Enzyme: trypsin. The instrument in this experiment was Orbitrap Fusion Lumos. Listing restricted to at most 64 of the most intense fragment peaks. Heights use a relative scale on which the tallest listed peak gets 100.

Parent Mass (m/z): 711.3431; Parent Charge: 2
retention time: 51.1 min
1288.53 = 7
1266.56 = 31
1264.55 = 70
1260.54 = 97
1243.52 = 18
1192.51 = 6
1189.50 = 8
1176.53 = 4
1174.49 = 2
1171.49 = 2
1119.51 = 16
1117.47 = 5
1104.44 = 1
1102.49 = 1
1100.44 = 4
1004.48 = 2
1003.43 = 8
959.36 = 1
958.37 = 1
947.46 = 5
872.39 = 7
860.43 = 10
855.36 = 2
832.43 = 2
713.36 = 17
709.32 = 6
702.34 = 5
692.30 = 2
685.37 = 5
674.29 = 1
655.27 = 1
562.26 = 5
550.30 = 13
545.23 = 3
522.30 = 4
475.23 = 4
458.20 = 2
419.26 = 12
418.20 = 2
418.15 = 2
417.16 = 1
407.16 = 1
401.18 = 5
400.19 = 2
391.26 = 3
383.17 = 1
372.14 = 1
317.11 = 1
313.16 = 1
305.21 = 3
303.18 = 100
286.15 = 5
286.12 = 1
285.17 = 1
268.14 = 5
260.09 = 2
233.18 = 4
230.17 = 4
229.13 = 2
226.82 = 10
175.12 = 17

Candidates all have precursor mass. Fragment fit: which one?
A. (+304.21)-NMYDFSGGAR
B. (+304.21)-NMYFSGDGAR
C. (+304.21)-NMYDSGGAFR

B
The b and y ions that match come to 10 for A, 16 for B and 7 for C.

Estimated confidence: high, 99%
Interpreted peaks: 175.12 y1, 229.13 y2-17, 260.09 internal SGD, 285.17 y3-18, 286.15 y3-17, 303.18 y3, 305.21 intact tag, 317.11 internal SGDG, 391.26 a1, 400.19 y4-18, 401.18 y4-17, 407.16 internal FSGD, 418.20 y4, 419.26 b1, 458.20 y5-17, 475.23 y5, 522.30 a2, 545.23 y6-17, 550.30 b2, 562.26 y6, 685.37 a3, 692.30 y7-17, 702.34 p-18(2+), 709.32 y7, 713.36 b3, 832.43 a4, 855.36 y8-17, 860.43 b4, 872.39 y8, 947.46 b5, 1003.43 y9, 1004.48 b6, 1102.49 b7-17, 1119.51 b7, 1176.53 b8